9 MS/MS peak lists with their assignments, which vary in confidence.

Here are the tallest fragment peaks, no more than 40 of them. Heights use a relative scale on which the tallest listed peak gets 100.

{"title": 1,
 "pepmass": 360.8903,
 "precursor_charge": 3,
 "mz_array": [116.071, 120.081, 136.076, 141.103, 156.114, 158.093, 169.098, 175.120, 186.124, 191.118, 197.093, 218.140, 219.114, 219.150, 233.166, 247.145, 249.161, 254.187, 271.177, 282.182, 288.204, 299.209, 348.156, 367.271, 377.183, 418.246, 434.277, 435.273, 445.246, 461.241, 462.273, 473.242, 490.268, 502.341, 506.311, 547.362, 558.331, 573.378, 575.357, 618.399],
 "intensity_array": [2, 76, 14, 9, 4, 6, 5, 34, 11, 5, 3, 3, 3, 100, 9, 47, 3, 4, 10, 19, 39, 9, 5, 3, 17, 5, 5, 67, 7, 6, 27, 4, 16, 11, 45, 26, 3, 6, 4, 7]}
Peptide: LK(+57.02)YLAFLR 70% / other 30%
Peak assignments: 120.08 [F immonium] | 136.08 [Y immonium] | 141.10 [b2-H2O^2] | 158.09 [y1-NH3] | 175.12 [y1] | 191.12 [internal AF-CO] | 218.14 [y3^2] | 219.11 [internal AF] | 271.18 [y2-NH3] | 282.18 [b2-NH3] | 288.20 [y2] | 299.21 [b2] | 418.25 [y3-NH3] | 434.28 [a3] | 435.27 [y3] | 445.25 [b3-NH3] | 462.27 [b3] | 506.31 [y4] | 547.36 [a4] | 558.33 [b4-NH3] | 575.36 [b4]

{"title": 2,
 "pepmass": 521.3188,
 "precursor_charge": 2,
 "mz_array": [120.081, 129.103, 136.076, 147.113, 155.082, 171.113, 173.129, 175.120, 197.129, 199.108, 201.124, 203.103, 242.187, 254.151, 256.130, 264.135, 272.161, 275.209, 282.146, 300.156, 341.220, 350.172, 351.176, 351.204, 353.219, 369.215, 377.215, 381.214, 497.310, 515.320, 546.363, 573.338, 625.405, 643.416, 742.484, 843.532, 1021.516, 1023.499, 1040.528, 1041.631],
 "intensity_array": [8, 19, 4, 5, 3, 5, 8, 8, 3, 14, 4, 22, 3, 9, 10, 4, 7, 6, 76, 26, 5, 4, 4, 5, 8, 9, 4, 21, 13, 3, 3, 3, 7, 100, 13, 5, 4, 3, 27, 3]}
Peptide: (+27.99)-VATVPGTLKK 85% / other 15%
Peak assignments: 129.10 [y1-H2O] | 147.11 [y1] | 155.08 [internal PG] | 171.11 [a2] | 173.13 [internal TV-CO] | 197.13 [internal VP] | 199.11 [b2] | 201.12 [internal TV] | 242.19 [internal LK] | 254.15 [internal VPG] | 256.13 [internal PGT] | 272.16 [a3] | 275.21 [y2] | 282.15 [b3-H2O] | 300.16 [b3] | 369.22 [internal ATVP] | 381.21 [b4-H2O] | 497.31 [internal PGTLK] | 546.36 [y5] | 625.41 [y6-H2O] | 643.42 [y6] | 742.48 [y7] | 843.53 [y8] | 1041.63 [precursor]

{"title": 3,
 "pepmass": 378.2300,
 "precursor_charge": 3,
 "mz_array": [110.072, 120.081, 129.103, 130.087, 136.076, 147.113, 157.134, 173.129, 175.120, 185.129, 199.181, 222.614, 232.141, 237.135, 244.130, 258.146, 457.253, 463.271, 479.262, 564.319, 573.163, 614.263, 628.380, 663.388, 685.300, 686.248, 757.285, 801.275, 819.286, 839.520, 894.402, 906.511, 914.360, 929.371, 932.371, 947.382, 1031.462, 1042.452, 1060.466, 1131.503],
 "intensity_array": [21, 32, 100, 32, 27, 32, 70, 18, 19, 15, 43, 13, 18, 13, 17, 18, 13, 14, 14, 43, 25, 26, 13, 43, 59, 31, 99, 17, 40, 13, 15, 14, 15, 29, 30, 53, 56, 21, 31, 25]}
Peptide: ILSGVVTK(+57.02)MK 70% / ILSGVVTKM(+57.02)K 5% / other 25%
Peak assignments under the best match: 129.10 [y1-H2O] | 130.09 [y1-NH3] | 147.11 [y1] | 199.18 [a2] | 232.14 [y3^2] | 463.27 [y3] | 564.32 [y4] | 663.39 [y5] | 906.51 [y8]

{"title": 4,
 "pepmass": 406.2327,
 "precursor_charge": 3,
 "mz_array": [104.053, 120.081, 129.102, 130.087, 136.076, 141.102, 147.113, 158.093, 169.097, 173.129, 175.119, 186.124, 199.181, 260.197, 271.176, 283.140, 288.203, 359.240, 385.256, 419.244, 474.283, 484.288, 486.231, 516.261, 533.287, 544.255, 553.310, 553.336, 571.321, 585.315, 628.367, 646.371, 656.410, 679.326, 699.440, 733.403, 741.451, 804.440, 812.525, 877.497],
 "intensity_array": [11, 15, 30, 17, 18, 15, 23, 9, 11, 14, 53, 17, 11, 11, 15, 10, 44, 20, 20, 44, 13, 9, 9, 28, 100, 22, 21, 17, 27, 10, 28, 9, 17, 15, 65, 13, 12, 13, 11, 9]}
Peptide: LNK(+57.02)ASINMLR 70% / other 30%
Peak assignments: 104.05 [M immonium] | 158.09 [y1-NH3] | 175.12 [y1] | 271.18 [y2-NH3] | 288.20 [y2] | 385.26 [a3] | 419.24 [y3] | 484.29 [b4] | 516.26 [y4-NH3] | 533.29 [y4] | 553.31 [b5-H2O] | 571.32 [b5] | 646.37 [y5] | 733.40 [y6] | 804.44 [y7]

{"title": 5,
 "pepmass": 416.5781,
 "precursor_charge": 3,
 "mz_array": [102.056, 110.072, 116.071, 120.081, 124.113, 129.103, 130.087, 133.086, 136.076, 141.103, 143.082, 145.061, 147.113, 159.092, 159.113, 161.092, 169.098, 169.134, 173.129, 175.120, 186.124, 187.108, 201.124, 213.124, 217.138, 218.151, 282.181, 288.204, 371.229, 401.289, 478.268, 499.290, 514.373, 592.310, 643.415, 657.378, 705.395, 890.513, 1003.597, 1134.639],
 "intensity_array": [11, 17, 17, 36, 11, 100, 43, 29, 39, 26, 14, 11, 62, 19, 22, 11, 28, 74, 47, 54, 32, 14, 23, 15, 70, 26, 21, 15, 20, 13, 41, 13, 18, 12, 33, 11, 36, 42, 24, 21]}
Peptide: IMLK(+57.02)LNPYAK 90%
Peak assignments: 129.10 [y1-H2O] | 130.09 [y1-NH3] | 136.08 [Y immonium] | 147.11 [y1] | 201.12 [y2-NH3] | 217.14 [a2] | 218.15 [y2] | 478.27 [y4] | 592.31 [y5] | 705.40 [y6] | 890.51 [y7] | 1003.60 [y8] | 1134.64 [y9]

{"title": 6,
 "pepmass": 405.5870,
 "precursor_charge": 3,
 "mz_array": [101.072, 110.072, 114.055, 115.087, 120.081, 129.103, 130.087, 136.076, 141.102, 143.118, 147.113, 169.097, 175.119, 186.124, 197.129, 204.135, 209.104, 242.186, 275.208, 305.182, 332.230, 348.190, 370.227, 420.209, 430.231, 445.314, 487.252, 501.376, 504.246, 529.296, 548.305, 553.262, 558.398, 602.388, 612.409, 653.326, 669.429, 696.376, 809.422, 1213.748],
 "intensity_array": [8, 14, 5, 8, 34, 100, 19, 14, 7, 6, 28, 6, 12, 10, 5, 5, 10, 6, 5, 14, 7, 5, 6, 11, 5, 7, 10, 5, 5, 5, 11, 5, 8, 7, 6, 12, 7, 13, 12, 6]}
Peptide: no confident match

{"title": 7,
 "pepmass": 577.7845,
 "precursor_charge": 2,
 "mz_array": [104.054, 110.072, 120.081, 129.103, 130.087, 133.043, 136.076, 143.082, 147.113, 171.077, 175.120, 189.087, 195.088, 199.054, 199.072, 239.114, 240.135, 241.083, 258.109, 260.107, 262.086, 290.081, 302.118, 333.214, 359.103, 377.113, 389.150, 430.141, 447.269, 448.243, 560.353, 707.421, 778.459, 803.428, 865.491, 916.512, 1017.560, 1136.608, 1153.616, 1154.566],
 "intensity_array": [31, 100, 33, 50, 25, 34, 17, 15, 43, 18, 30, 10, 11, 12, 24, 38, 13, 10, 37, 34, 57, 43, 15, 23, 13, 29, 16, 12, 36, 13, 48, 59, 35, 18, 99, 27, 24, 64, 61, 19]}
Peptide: C(+57.02)ESAFLSK(+57.02)R 75% / other 25%
Peak assignments: 120.08 [F immonium] | 133.04 [a1] | 175.12 [y1] | 262.09 [a2] | 290.08 [b2] | 359.10 [b3-H2O] | 377.11 [b3] | 430.14 [b4-H2O] | 447.27 [y3] | 560.35 [y4] | 707.42 [y5] | 778.46 [y6] | 865.49 [y7] | 1154.57 [precursor]

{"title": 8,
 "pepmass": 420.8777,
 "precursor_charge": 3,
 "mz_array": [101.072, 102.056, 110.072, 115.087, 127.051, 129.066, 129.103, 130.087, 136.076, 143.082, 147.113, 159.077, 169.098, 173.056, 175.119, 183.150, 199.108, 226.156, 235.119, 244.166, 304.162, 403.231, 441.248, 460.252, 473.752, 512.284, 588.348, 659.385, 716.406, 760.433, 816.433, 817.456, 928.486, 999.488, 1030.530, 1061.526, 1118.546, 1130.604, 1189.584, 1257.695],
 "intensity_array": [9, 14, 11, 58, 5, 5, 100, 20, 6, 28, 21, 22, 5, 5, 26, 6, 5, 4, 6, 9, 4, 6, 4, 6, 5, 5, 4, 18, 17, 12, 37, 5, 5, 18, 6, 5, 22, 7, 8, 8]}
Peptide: AAGDETGAK(+57.02)VER 70% / other 30%
Peak assignments: 102.06 [E immonium] | 115.09 [a2] | 143.08 [b2] | 175.12 [y1] | 304.16 [y2] | 403.23 [y3] | 473.75 [y8^2] | 588.35 [y4] | 659.39 [y5] | 716.41 [y6] | 817.46 [y7] | 928.49 [y8-H2O] | 1061.53 [y9] | 1118.55 [y10] | 1189.58 [y11]

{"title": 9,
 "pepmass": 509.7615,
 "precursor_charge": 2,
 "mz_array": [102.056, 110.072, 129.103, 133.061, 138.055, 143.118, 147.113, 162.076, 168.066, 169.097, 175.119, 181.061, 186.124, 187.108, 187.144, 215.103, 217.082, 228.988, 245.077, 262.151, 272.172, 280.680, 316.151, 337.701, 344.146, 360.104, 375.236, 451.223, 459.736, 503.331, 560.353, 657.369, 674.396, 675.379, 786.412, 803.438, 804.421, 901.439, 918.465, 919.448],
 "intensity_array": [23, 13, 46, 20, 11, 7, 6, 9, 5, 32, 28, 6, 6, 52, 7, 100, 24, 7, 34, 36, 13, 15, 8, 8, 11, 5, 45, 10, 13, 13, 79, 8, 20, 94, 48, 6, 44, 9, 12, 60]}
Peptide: VDEN(+0.98)GKISR 98%
Peak assignments: 102.06 [E immonium] | 175.12 [y1] | 186.12 [internal GK] | 187.11 [a2] | 215.10 [b2] | 217.08 [internal DE-CO] | 245.08 [internal DE] | 262.15 [y2] | 280.68 [y5^2] | 316.15 [a3] | 344.15 [b3] | 360.10 [internal DEN(+0.98)] | 375.24 [y3] | 451.22 [y8-H2O^2] | 503.33 [y4] | 560.35 [y5] | 657.37 [y6-H2O] | 675.38 [y6] | 786.41 [y7-H2O] | 804.42 [y7] | 901.44 [y8-H2O] | 919.45 [y8]

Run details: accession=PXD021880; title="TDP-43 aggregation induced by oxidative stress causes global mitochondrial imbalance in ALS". The biological material was derived from Mus musculus. Protein cleavage by trypsin. Instrument = Q Exactive HF. Charge deconvolution was applied to those fragments whose charge was readable.